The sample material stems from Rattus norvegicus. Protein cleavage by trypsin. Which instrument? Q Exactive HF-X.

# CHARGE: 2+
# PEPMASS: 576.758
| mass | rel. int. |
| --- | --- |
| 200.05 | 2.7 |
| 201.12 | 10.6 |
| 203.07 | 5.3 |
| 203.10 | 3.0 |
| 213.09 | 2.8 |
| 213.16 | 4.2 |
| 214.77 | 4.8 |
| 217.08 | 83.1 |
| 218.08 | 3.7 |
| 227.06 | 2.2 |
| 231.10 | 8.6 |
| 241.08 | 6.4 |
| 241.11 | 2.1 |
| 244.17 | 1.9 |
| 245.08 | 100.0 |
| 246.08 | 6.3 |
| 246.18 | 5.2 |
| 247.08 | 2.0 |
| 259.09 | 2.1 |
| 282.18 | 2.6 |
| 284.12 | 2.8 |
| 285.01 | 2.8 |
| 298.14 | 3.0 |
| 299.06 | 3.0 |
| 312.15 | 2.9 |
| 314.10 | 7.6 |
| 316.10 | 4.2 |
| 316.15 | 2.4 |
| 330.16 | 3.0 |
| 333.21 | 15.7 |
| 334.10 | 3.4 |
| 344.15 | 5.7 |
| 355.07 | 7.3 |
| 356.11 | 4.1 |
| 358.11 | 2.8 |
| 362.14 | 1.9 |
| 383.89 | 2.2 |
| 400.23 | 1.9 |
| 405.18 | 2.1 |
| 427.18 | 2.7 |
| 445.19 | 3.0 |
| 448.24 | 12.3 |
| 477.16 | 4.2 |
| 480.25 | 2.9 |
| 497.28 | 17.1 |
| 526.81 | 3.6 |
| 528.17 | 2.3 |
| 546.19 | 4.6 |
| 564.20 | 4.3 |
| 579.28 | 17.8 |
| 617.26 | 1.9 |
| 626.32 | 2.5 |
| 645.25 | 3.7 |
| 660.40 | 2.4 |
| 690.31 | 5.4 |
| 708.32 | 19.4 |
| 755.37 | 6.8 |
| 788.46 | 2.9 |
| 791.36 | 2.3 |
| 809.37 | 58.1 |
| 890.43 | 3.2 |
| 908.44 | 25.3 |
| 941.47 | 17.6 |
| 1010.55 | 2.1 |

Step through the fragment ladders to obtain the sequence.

The precursor ion (m/z 576.758, charge 2+) has a neutral mass of 1151.501 Da.

The y-ion series, read from the C-terminus, with a start of 19.018 (water plus a proton):
y2 246.18: +227.16 = a gap consistent with K + V
y3 333.21: +87.03 = S
y4 448.24: +115.03 = D
y5 579.28: +131.04 = M
y6 708.32: +129.04 = E
y7 809.37: +101.05 = T
y8 908.44: +99.07 = V
The whole peptide (MH+) lies 244.07 above the last y ion, matching a gap consistent with D + E, or M(+15.99) + P

The b series is read from the N-terminus and starts from a proton (1.007):
b2 245.08: +244.07 = a gap consistent with D + E, or M(+15.99) + P
b3 344.15: +99.07 = V
b4 445.19: +101.04 = T

So far the sequence reads [gap 244.07]VTEMDS[gap 227.16], with masses in place of the unread parts.

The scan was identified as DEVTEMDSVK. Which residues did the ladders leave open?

The gap of 244.07 is DE, calculated 244.070.
The gap of 227.16 is VK, calculated 227.163.
Peptide mass: 1151.502 Da (calculated).

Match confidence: 99%
What each peak is: a2+ at 217.08, b2+ at 245.08, y2+ at 246.18, a3+ at 316.15, y3+ at 333.21, b3+ at 344.15, int. TEM at 362.14, b4-H2O+ at 427.18, b4+ at 445.19, y4+ at 448.24, y5+ at 579.28, y6-H2O+ at 690.31, y6+ at 708.32, y7-H2O+ at 791.36, y7+ at 809.37, y8-H2O+ at 890.43, y8+ at 908.44